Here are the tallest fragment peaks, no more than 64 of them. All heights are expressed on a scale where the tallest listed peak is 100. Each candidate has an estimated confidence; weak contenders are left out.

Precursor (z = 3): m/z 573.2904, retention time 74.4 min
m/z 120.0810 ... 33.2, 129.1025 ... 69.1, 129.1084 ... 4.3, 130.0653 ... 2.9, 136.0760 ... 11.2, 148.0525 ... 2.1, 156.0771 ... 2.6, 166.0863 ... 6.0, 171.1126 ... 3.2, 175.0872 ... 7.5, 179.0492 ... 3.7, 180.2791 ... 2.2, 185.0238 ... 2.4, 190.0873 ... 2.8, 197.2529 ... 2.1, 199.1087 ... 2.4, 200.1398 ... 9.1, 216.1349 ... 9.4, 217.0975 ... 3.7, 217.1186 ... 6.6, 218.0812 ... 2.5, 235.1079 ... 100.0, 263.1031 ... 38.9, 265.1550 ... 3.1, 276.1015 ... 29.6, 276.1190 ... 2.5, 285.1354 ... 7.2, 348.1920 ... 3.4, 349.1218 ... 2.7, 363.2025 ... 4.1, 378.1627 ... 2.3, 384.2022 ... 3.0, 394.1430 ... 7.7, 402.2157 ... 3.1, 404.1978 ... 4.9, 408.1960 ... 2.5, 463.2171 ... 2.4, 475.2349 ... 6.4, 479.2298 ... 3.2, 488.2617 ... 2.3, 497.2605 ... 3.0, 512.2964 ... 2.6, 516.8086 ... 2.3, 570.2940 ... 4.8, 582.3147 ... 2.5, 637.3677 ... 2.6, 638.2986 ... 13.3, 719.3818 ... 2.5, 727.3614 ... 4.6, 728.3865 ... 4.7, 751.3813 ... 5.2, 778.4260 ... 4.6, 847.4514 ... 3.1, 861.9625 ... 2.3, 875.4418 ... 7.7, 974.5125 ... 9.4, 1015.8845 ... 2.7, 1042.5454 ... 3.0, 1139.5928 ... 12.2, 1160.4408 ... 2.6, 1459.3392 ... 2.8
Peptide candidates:
1) DFTSKPTYTKFHVF | 99%
Chemical formula: C83H116N18O22; Monoisotopic mass: 1716.8512 Da; Error: -1.0 ppm; Cleavages seen: 7 of 13; Source protein: 28S ribosomal protein S17, mitochondrial (LOC113504861, A0A7E5WQV5); Neutral mass: 1716.849 Da; Order not shown by the fragments: D1-F2, T3-K5, T7-Y8, T9-F11
Annotated peaks:
m/z 120.0810 ... 33.2 "imm(F)", 129.1025 ... 69.1 "none", 129.1084 ... 4.3 "none", 130.0653 ... 2.9 "none", 136.0760 ... 11.2 "imm(Y)", 148.0525 ... 2.1 "none", 156.0771 ... 2.6 "none", 166.0863 ... 6.0 "y1", 171.1126 ... 3.2 "int. PT-CO", 175.0872 ... 7.5 "none", 179.0492 ... 3.7 "none", 180.2791 ... 2.2 "none", 185.0238 ... 2.4 "none", 190.0873 ... 2.8 "none", 197.2529 ... 2.1 "none", 199.1087 ... 2.4 "int. PT", 200.1398 ... 9.1 "none", 216.1349 ... 9.4 "int. SK", 217.0975 ... 3.7 "none", 217.1186 ... 6.6 "none", 218.0812 ... 2.5 "none", 235.1079 ... 100.0 "a2", 263.1031 ... 38.9 "b2", 265.1550 ... 3.1 "y2", 276.1015 ... 29.6 "none", 276.1190 ... 2.5 "none", 285.1354 ... 7.2 "int. FH", 348.1920 ... 3.4 "none", 349.1218 ... 2.7 "none", 363.2025 ... 4.1 "none", 378.1627 ... 2.3 "none", 384.2022 ... 3.0 "y3-H2O", 394.1430 ... 7.7 "none", 402.2157 ... 3.1 "y3", 404.1978 ... 4.9 "none", 408.1960 ... 2.5 "none", 463.2171 ... 2.4 "int. PTYT", 475.2349 ... 6.4 "none", 479.2298 ... 3.2 "none", 488.2617 ... 2.3 "none", 497.2605 ... 3.0 "none", 512.2964 ... 2.6 "int. KFHV", 516.8086 ... 2.3 "none", 570.2940 ... 4.8 "y9(2+)", 582.3147 ... 2.5 "none", 637.3677 ... 2.6 "none", 638.2986 ... 13.3 "none", 719.3818 ... 2.5 "y12-H2O(2+)", 727.3614 ... 4.6 "b12(2+)", 728.3865 ... 4.7 "y12(2+)", 751.3813 ... 5.2 "none", 778.4260 ... 4.6 "y6", 847.4514 ... 3.1 "none", 861.9625 ... 2.3 "none", 875.4418 ... 7.7 "none", 974.5125 ... 9.4 "none", 1015.8845 ... 2.7 "none", 1042.5454 ... 3.0 "y8", 1139.5928 ... 12.2 "y9", 1160.4408 ... 2.6 "none", 1459.3392 ... 2.8 "none"

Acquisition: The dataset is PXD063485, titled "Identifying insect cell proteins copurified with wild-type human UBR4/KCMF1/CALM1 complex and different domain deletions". Sample species: Trichoplusia ni. Conditions of this sample: strain: High Five cells; material: purified recombinant human UBR4/KCMF1/CALM1 complex with copurified insect proteins; extract: HisTrap affinity and size-exclusion purification. Protein cleavage by Asp-N. Spectra from Orbitrap Exploris 480, fragmentation method HCD.